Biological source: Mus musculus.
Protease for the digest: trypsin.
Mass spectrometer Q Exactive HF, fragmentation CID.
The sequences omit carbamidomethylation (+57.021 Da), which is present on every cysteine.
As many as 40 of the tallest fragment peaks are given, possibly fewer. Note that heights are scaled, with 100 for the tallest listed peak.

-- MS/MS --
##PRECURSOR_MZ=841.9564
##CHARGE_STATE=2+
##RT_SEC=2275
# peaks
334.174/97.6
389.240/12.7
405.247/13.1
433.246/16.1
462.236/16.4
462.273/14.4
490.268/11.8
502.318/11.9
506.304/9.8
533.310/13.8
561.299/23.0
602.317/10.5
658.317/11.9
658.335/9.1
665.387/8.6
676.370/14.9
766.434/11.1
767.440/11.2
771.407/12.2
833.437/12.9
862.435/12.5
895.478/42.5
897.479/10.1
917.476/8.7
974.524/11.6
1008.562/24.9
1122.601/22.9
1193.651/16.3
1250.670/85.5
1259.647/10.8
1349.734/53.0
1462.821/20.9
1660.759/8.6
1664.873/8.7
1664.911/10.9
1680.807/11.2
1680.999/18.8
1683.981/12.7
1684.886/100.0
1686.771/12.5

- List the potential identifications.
  GYIVGANIETYLLEK
How sure: confident, 99%

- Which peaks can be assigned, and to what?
  334.174 = b(3), 1250.670 = y(11), 1349.734 = y(12), 895.478 = y(7), 1008.562 = y(8), 561.299 = b(6), 1122.601 = y(9), 1462.821 = y(13), 1193.651 = y(10), 433.246 = b(4), 462.273 = a(5), 533.310 = a(6), 405.247 = a(4), 833.437 = p-NH3²⁺, 389.240 = y(3), 771.407 = b(8)-NH3, 658.317 = b(7)-NH3, 502.318 = y(4), 490.268 = b(5), 766.434 = y(6), 917.476 = b(9), 665.387 = y(5)